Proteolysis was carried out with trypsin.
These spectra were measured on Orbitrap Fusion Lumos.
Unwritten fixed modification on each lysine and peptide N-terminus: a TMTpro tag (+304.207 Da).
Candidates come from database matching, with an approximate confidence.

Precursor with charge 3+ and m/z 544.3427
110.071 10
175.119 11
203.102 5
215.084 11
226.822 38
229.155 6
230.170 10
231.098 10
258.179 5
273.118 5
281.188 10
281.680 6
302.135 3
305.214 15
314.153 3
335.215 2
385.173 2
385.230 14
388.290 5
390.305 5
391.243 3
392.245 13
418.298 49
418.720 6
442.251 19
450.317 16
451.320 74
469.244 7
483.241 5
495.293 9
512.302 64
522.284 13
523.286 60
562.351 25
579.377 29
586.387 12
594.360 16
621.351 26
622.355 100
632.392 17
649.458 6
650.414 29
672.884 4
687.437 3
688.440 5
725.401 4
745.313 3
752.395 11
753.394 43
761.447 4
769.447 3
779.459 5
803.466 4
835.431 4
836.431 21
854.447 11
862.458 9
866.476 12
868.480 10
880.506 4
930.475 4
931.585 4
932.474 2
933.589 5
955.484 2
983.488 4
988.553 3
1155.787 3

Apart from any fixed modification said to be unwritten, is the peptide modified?
No, none to report.

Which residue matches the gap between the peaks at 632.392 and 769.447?
A residue mass of 137.059, that of histidine (H), matches the observed gap of 137.055.

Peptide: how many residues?
The peptide is 9 residues long.

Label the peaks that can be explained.
110.071 is Imm-H, 305.214 is intact tag, 385.230 is b4++, 390.305 is a1, 418.298 is b1, 442.251 is b5++, 451.320 is y1, 632.392 is b3, 649.458 is y3, 769.447 is b4, 866.476 is b5-NH3

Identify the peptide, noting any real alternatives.
IVDHNVVVK (probable, 95%)